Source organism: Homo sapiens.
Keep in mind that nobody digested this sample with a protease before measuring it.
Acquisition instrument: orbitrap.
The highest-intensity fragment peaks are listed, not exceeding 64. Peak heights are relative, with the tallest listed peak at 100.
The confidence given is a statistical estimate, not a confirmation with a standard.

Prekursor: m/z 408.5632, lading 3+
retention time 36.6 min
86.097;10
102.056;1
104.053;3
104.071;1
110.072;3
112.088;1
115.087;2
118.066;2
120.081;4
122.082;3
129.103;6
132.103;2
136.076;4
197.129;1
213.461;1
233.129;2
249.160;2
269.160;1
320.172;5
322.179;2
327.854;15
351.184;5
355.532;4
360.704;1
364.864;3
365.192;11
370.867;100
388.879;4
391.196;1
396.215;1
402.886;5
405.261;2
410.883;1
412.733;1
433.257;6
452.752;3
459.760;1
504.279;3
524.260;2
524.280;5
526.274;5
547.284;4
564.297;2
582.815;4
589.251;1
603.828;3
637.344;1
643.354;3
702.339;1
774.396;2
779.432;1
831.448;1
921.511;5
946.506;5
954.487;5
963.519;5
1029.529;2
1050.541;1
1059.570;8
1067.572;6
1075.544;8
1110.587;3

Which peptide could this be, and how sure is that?
1. RYLMRSREI	0.99

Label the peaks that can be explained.
L/I immonium (86.097), E immonium (102.056), M immonium (104.053), R-17 immonium (112.088), y1 (132.103), Y immonium (136.076), b2 (320.172), y5-17(2+) (322.179), b5(2+) (360.704), y6(2+) (396.215), prec-17(3+) (402.886), a3 (405.261), b3 (433.257), y7(2+) (452.752), y4 (504.279), b4 (564.297), y5-17 (643.354), y6-17 (774.396), b7-17 (946.506), y8-17 (1050.541), y8 (1067.572), b8-17 (1075.544)

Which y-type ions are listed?
y1, y4, y6, y7 and y8.